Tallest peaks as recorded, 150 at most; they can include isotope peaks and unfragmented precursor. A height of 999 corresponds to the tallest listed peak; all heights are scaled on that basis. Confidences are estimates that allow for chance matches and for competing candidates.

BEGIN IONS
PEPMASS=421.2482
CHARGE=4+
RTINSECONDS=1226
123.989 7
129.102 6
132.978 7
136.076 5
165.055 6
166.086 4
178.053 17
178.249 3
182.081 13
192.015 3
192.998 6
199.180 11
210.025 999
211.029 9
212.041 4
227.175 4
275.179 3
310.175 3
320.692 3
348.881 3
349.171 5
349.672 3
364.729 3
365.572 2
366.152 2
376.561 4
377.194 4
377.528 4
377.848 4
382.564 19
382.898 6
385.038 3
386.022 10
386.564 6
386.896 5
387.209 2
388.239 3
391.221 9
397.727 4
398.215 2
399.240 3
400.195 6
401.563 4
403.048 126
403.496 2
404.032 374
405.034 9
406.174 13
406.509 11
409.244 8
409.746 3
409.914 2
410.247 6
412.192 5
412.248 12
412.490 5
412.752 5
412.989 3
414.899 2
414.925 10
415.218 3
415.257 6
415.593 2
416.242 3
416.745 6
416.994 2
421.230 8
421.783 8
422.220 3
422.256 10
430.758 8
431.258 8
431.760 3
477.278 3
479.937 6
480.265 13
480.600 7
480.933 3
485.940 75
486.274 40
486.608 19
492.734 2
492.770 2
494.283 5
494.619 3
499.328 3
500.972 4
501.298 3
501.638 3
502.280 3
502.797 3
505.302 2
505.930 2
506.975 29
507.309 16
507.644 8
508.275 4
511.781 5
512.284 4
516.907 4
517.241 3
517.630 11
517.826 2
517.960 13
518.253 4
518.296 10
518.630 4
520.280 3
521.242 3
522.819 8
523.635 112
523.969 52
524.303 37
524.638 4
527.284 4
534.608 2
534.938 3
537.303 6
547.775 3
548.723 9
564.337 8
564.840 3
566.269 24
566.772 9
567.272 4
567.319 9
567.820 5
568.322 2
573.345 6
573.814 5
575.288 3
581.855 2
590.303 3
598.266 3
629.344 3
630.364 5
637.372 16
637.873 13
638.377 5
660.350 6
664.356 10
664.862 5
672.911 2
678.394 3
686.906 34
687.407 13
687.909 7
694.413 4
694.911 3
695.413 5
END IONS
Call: LLKGHERPLTQVKY [good, 90%]
Theoretical neutral mass: 1680.9675 Da
Precursor mass error: -2.3 ppm
Intensity explained: 22%
Bonds covered: 10 of 13
Source protein: Eukaryotic translation initiation factor 3 subunit I (CHLRE_03g194400v5, A8IWL4)
Interpreted peaks: 136.08 [imm. Y] | 182.08 [y1] | 199.18 [a2] | 227.18 [b2] | 275.18 [b5^2] | 310.18 [y2] | 348.88 [b9^3] | 382.56 [b10^3] | 382.90 [b10^3 M+1] | 409.24 [y3] | 416.75 [p-H2O^4] | 416.99 [p-NH3^4] | 485.94 [y12^3] | 486.27 [y12^3 M+1] | 486.61 [y12^3 M+2] | 494.28 [y8-NH3^2] | 500.97 [b13^3] | 502.80 [y8^2] | 520.28 [y4-NH3] | 522.82 [b9^2] | 523.64 [y13^3] | 523.97 [y13^3 M+1] | 524.30 [y13^3 M+2] | 524.64 [y13^3 M+3] | 537.30 [y4] | 564.34 [b10-H2O^2] | 564.84 [b10-H2O^2 M+1] | 567.32 [y9^2] | 567.82 [y9^2 M+1] | 568.32 [y9^2 M+2] | 573.35 [b10^2] | 637.37 [b11^2] | 637.87 [b11^2 M+1] | 638.38 [b11^2 M+2] | 664.36 [y11^2] | 664.86 [y11^2 M+1] | 678.39 [b6] | 686.91 [b12^2] | 687.41 [b12^2 M+1] | 687.91 [b12^2 M+2]

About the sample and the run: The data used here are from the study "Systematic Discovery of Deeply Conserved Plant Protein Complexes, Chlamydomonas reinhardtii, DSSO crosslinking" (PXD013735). Organism(s): Chlamydomonas reinhardtii. The sample: run type: fraction series; strain: UTEX 90; material: whole-cell native extract; treatment: DSSO crosslinking (0.5 mM, 1 hour); extract: size exclusion chromatography fraction of native extract; fraction: SEC fraction 6. Cleaved with chymotrypsin. Note that the data were acquired on Orbitrap Fusion Lumos with CID fragmentation.